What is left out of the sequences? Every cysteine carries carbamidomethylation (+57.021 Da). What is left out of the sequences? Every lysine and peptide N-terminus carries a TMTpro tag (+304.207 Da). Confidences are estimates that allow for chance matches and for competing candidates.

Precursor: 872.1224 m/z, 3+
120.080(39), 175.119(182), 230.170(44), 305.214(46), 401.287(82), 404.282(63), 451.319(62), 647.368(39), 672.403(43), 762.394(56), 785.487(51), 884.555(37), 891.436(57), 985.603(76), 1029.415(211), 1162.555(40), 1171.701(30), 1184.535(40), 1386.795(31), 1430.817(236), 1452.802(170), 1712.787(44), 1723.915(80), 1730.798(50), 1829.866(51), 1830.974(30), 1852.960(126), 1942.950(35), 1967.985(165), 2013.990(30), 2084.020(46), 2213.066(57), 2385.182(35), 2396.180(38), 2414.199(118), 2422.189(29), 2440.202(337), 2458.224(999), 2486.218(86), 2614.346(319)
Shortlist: {"VQDDEVGDGTTSVTVLAAELLR plus a sodium ion in place of a proton (+21.982 Da), site not determined": "highly likely"}
Source protein: T-complex protein 1 subunit beta (Cct2, P80314); Residues: 90-111; Organism: Mus musculus; Neutral mass: 2613.345 Da
Marked peaks:
120.080(39) "unknown", 175.119(182) "y1", 230.170(44) "unknown", 305.214(46) "cleaved tag", 401.287(82) "y3", 404.282(63) "b1", 451.319(62) "unknown", 647.368(39) "b3", 672.403(43) "y6", 762.394(56) "b4", 785.487(51) "y7", 884.555(37) "y8", 891.436(57) "b5", 985.603(76) "y9", 1029.415(211) "unknown", 1162.555(40) "unknown", 1171.701(30) "y11", 1184.535(40) "b8", 1386.795(31) "unknown", 1430.817(236) "y14", 1452.802(170) "unknown", 1712.787(44) "b14-H2O", 1723.915(80) "y17", 1730.798(50) "b14", 1829.866(51) "b15", 1830.974(30) "unknown", 1852.960(126) "y18", 1942.950(35) "b16", 1967.985(165) "y19", 2013.990(30) "b17", 2084.020(46) "unknown", 2213.066(57) "unknown", 2385.182(35) "unknown", 2396.180(38) "unknown", 2414.199(118) "unknown", 2422.189(29) "unknown", 2440.202(337) "unknown", 2458.224(999) "unknown", 2486.218(86) "unknown", 2614.346(319) "precursor"

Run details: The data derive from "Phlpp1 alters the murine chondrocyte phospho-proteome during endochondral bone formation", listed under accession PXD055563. Source organism: Mus musculus. Recorded for this sample: material: chondrocytes; extract: total protein (unenriched); fraction: 09. Digest: trypsin. Data were collected on Orbitrap Fusion Lumos.